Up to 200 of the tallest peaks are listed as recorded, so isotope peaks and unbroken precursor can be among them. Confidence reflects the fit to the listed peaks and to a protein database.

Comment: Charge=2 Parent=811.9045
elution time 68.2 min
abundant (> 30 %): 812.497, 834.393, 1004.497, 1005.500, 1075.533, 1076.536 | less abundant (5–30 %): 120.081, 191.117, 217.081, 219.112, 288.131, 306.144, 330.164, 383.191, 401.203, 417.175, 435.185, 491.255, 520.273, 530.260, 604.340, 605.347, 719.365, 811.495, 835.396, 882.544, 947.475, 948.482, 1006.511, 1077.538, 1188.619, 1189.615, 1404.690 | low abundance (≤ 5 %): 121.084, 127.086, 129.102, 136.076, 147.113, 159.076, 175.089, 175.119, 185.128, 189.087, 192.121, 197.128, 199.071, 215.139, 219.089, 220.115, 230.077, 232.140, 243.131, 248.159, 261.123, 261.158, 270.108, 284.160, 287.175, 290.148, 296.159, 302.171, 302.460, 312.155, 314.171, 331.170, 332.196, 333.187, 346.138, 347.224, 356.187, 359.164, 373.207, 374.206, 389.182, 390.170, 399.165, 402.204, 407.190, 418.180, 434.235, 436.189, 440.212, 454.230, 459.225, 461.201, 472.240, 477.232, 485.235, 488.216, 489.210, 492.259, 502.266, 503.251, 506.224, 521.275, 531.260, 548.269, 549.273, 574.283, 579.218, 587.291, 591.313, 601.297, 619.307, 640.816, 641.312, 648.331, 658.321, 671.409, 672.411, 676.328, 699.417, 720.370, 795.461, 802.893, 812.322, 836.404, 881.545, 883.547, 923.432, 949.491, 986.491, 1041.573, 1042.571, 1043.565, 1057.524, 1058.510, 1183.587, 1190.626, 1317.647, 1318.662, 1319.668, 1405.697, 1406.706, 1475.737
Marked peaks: 120.081 imm F, 121.084 imm F M+1, 159.076 AS internal, 175.119 y1+, 185.128 IA internal, 189.087 SE-CO internal, 191.117 a2+, 192.121 a2+ M+1, 199.071 SE-H2O internal, 215.139 EI-CO internal, 217.081 SE internal, 219.112 b2+, 220.115 b2+ M+1, 232.140 y2+, 243.131 EI internal, 288.131 b3-H2O+, 296.159 EIA-H2O internal, 306.144 b3+, 312.155 SEI-H2O internal, 314.171 EIA internal, 330.164 SEI internal, 331.170 SEI internal M+1, 333.187 y3+, 373.207 LGTT internal, 401.203 ASEI internal, 402.204 ASEI internal M+1, 407.190 a4+, 417.175 b4-H2O+, 418.180 b4-H2O+ M+1, 434.235 y4+, 435.185 b4+, 436.189 b4+ M+1, 491.255 y5+, 492.259 y5+ M+1, 520.273 a5+, 521.275 a5+ M+1, 530.260 b5-H2O+, 531.260 b5-H2O+ M+1, 548.269 b5+, 549.273 b5+ M+1, 591.313 a6+, 601.297 b6-H2O+, 604.340 y6+, 605.347 y6+ M+1, 619.307 b6+, 648.331 a7+, 658.321 b7-H2O+, 676.328 b7+, 719.365 y7+, 720.370 y7+ M+1, 802.893 precursor-H2O++, 834.393 y8+, 835.396 y8+ M+1, 836.404 y8+ M+2, 947.475 y9+, 948.482 y9+ M+1, 949.491 y9+ M+2, 986.491 y10-H2O+, 1004.497 y10+, 1005.500 y10+ M+1, 1006.511 y10+ M+2, 1057.524 y11-H2O+, 1058.510 y11-NH3+, 1075.533 y11+, 1076.536 y11+ M+1, 1077.538 y11+ M+2, 1188.619 y12+, 1189.615 y12+ M+1, 1190.626 y12+ M+2, 1404.690 y14+, 1405.697 y14+ M+1, 1406.706 y14+ M+2, 1475.737 y15+
ID: FASEIAGIDDLGTTGR - 99%
Molecular formula: C69H111N19O26 | Precursor mass error: -0.2 ppm | Share of listed intensity explained: 81%

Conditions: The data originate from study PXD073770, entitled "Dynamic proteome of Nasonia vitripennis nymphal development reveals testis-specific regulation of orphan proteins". The sample analysed here came from Nasonia vitripennis. Proteolysis: trypsin. Instrument: Q Exactive HF.